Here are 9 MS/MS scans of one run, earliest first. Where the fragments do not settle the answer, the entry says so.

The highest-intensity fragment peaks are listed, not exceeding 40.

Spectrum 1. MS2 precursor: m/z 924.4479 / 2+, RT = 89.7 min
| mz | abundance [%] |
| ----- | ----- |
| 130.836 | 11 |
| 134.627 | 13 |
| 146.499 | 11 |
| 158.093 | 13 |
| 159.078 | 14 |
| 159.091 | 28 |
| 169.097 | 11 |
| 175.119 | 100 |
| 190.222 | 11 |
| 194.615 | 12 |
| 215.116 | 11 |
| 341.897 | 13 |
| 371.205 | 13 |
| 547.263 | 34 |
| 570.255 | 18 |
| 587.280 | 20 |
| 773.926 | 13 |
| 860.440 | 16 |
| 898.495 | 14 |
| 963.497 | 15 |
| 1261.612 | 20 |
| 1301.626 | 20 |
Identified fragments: 158.093 [y1-NH3], 159.091 [imm. W], 175.119 [y1], 371.205 [b3], 547.263 [y4], 570.255 [b5-NH3], 587.280 [b5], 1261.612 [y12], 1301.626 [b13]
Peptide call: RVDTDAVVVSSGDWADR
Confidence: very likely

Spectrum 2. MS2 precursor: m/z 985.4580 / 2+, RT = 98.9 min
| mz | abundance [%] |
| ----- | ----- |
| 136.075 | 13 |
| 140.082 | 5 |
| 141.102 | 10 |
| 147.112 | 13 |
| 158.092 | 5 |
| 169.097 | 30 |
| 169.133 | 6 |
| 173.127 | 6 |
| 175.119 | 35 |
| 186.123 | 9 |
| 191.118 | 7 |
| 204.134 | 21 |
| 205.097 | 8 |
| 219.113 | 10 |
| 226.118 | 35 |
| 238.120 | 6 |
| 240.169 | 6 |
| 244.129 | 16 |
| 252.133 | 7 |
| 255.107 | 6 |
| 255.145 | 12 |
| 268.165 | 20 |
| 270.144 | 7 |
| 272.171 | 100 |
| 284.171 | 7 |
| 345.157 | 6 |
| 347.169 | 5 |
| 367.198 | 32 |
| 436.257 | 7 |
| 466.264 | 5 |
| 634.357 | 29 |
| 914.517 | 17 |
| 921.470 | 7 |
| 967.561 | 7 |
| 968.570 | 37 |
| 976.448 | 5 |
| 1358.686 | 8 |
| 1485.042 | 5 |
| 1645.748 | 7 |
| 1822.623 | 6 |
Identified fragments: 136.075 [imm. Y], 147.112 [y1], 186.123 [y2-H2O], 204.134 [y2], 226.118 [b3-H2O], 244.129 [b3], 268.165 [internal PAV], 347.169 [internal AFGA], 367.198 [y3], 466.264 [y4], 634.357 [y6], 976.448 [parent-H2O²⁺]
Peptide call: GSVAFGAGGGDGSGAGMPAVYGK
Confidence: very likely

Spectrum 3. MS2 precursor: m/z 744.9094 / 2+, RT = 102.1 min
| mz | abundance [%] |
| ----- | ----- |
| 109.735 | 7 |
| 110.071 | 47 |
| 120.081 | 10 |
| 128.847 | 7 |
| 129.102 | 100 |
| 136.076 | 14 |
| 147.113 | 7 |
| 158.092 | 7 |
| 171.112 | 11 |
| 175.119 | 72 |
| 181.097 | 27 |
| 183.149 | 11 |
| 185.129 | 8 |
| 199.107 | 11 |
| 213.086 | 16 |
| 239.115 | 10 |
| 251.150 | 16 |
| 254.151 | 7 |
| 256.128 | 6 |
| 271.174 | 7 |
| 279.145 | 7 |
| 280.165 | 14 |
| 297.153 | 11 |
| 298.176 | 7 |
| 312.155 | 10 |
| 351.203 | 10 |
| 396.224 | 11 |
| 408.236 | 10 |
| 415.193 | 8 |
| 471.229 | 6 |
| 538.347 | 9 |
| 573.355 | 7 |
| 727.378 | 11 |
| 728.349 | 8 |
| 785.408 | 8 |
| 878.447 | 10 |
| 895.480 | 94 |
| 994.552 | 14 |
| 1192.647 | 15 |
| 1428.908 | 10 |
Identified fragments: 110.071 [imm. H], 158.092 [y1-NH3], 171.112 [internal PT-CO], 175.119 [y1], 181.097 [internal PT-H2O], 199.107 [internal PT], 251.150 [internal LH], 271.174 [y2-NH3], 279.145 [b3-H2O], 280.165 [internal PTV-H2O], 297.153 [b3], 298.176 [internal PTV], 408.236 [y3-NH3], 471.229 [internal PMEL], 538.347 [y4], 878.447 [y7-NH3], 895.480 [y7], 994.552 [y8], 1192.647 [y10]
Peptide call: [-17.0265]-QGKPTVPMELHLR
Confidence: very likely

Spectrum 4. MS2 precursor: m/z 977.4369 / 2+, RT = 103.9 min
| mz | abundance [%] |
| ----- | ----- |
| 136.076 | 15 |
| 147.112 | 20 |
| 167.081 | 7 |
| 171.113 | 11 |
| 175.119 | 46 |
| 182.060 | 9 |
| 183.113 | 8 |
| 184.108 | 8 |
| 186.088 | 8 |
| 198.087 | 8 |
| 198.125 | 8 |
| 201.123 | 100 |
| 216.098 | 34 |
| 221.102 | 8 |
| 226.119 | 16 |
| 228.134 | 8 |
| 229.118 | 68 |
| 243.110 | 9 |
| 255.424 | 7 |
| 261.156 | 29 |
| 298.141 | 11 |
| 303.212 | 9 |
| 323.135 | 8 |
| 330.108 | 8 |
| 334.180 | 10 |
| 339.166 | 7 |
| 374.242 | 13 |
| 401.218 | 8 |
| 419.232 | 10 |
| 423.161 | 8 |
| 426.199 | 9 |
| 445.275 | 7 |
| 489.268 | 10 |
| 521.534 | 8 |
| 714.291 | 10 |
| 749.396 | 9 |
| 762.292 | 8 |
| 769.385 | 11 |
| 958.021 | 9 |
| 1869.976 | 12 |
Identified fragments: 136.076 [imm. Y], 147.112 [y1], 198.087 [internal SQ-H2O], 201.123 [a2], 216.098 [internal SQ], 228.134 [internal LN], 229.118 [b2], 261.156 [y2], 298.141 [b3-H2O], 374.242 [y3], 426.199 [b4-H2O], 489.268 [y4], 749.396 [y6]
Peptide call: DLSQMYQDSHM[+15.9949]LDLNK
Confidence: likely
Other possibilities: DLSQM[+15.9949]YQDSHMLDLNK - long shot

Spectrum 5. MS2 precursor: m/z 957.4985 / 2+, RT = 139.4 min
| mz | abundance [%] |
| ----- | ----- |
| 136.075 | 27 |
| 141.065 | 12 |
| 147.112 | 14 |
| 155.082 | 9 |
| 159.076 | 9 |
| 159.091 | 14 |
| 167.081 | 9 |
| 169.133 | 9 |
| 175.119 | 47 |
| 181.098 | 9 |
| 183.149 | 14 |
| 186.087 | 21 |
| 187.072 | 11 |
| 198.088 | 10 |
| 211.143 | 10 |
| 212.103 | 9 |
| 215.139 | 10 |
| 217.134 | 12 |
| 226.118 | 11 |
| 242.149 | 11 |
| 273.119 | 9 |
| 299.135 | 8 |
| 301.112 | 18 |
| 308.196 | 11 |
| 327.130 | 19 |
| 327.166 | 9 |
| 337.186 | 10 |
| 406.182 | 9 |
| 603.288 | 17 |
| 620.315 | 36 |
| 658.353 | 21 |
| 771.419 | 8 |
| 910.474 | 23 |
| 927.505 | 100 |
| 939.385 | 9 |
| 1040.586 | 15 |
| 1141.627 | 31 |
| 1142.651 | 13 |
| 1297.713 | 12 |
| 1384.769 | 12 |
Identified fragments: 141.065 [internal AS-H2O], 159.076 [internal AS], 175.119 [y1], 183.149 [internal LP-CO], 186.087 [b3], 187.072 [internal AD], 211.143 [internal LP], 215.139 [internal TL], 273.119 [a4], 301.112 [b4], 308.196 [internal LPP], 603.288 [y5-NH3], 620.315 [y5], 910.474 [y8-NH3], 927.505 [y8], 1040.586 [y9], 1141.627 [y10], 1297.713 [y12], 1384.769 [y13]
Peptide call: GGADASASGVTLPPIPSFNR
Confidence: very likely

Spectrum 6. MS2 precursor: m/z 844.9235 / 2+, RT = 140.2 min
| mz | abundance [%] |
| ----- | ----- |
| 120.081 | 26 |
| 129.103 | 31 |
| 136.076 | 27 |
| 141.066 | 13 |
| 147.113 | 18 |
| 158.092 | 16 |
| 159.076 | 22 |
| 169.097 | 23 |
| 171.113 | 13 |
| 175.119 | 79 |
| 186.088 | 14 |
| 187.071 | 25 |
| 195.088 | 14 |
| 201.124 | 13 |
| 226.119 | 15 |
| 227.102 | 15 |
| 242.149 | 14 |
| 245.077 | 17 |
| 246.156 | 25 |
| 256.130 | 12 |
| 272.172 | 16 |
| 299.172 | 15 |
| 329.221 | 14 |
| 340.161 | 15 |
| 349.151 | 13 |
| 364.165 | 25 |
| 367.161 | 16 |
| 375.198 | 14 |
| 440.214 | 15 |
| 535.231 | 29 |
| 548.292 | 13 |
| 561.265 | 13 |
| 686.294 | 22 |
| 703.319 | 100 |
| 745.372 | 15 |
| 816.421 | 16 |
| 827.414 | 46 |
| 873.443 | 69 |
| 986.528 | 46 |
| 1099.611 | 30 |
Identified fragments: 141.066 [internal SA-H2O], 158.092 [y1-NH3], 159.076 [internal SA], 171.113 [internal IG], 175.119 [y1], 186.088 [internal AN], 187.071 [internal GE], 242.149 [internal IGA], 246.156 [y2], 299.172 [internal NAL], 375.198 [y3], 561.265 [y5], 816.421 [y8], 873.443 [y9], 986.528 [y10], 1099.611 [y11]
Peptide call: MDSANALIGALAGEEAR
Confidence: near certain

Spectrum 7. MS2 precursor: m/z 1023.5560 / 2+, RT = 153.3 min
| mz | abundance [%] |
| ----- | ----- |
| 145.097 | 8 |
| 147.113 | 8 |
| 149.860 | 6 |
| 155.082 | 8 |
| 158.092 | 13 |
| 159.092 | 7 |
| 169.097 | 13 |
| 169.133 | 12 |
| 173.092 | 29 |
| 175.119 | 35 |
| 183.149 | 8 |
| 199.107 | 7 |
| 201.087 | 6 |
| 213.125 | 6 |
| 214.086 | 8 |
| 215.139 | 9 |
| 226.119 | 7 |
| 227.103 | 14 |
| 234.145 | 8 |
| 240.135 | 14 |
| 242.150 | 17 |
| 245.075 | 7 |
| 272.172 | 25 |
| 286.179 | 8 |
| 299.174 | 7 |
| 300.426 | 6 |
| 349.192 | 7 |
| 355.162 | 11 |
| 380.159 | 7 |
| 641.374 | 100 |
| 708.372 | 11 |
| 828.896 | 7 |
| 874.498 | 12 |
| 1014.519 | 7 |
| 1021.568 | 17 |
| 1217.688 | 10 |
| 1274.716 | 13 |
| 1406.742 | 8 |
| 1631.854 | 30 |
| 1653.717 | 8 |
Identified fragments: 145.097 [a2], 155.082 [b2-H2O], 158.092 [y1-NH3], 169.097 [internal AP], 173.092 [b2], 175.119 [y1], 199.107 [internal PE-CO], 201.087 [internal EA], 215.139 [internal TL], 227.103 [internal PE], 240.135 [internal AAP], 242.150 [internal VAA], 272.172 [y2], 286.179 [b3], 299.174 [internal AIGG], 641.374 [y7]
Peptide call: ATLEAAAPEAAAAPVAAAIGGPR
Confidence: toss-up
Other possibilities: AEGLQLVNGAPKRMSTFAR - long shot

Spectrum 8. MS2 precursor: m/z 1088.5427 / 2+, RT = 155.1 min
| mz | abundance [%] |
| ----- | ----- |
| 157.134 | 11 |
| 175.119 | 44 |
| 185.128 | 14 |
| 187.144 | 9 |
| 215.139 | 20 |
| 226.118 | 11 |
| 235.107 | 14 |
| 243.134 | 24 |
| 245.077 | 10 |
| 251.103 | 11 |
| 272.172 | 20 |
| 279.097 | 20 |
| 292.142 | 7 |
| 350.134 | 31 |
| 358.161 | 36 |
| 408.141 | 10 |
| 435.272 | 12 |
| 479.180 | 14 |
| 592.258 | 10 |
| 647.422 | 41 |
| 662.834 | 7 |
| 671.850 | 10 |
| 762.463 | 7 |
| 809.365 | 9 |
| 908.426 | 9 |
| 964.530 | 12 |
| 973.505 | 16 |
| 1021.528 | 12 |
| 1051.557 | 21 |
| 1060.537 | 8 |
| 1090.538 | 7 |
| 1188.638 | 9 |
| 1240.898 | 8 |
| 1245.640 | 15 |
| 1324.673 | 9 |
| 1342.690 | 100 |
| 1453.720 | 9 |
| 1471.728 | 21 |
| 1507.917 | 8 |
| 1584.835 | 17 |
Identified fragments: 157.134 [internal AL-CO], 175.119 [y1], 185.128 [internal AL], 215.139 [a2], 235.107 [internal YA], 243.134 [b2], 245.077 [internal ED], 251.103 [internal DY-CO], 279.097 [internal DY], 292.142 [internal PGH], 350.134 [internal DYA], 358.161 [b3], 408.141 [internal EDY], 435.272 [y3], 479.180 [internal EDYA], 592.258 [b5], 647.422 [y5], 671.850 [y12²⁺], 964.530 [y8], 1051.557 [y9], 1245.640 [y11], 1324.673 [y12-H2O], 1342.690 [y12], 1453.720 [y13-H2O], 1471.728 [y13], 1584.835 [y14]
Peptide call: LEDYALEPGHSAMDLVLFR
Confidence: near certain

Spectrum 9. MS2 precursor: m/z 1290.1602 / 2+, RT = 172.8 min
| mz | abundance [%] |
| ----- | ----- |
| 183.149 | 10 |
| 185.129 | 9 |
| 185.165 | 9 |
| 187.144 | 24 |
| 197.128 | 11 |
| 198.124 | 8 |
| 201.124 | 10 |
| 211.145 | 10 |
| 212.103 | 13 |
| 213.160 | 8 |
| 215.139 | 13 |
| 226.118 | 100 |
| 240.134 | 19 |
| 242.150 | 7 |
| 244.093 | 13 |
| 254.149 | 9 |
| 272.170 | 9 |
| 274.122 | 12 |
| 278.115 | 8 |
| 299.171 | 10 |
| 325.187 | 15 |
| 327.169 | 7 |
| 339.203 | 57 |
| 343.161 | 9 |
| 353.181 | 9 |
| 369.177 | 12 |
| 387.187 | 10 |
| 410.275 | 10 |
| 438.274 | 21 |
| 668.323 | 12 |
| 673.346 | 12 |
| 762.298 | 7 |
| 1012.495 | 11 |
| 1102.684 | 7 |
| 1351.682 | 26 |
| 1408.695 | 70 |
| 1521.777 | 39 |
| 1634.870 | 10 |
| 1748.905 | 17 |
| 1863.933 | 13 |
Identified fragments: 240.134 [b2-H2O], 343.161 [internal IDN], 369.177 [b3-H2O], 387.187 [b3], 1012.495 [y8], 1351.682 [y11], 1408.695 [y12], 1521.777 [y13], 1634.870 [y14], 1748.905 [y15], 1863.933 [y16]
Peptide call: EKESEIDNLIGPIEEMYGLLMR
Confidence: very likely

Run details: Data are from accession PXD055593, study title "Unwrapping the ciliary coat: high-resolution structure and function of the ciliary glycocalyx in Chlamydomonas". The sample analysed here came from Chlamydomonas reinhardtii. Isolated cilia lysed in Tris/SDS buffer with sonication, 60 µg protein digested with trypsin and desalted; nano-LC on a 50 cm C18 column, Q Exactive HF, in-source collision-induced dissociation MS/MS for N-glycopeptide identification. Conditions of this sample: strain: M32; genotype: wild type; material: isolated cilia. The proteins underwent trypsin digestion. Tandem mass spectra were obtained on Q Exactive HF by means of HCD fragmentation.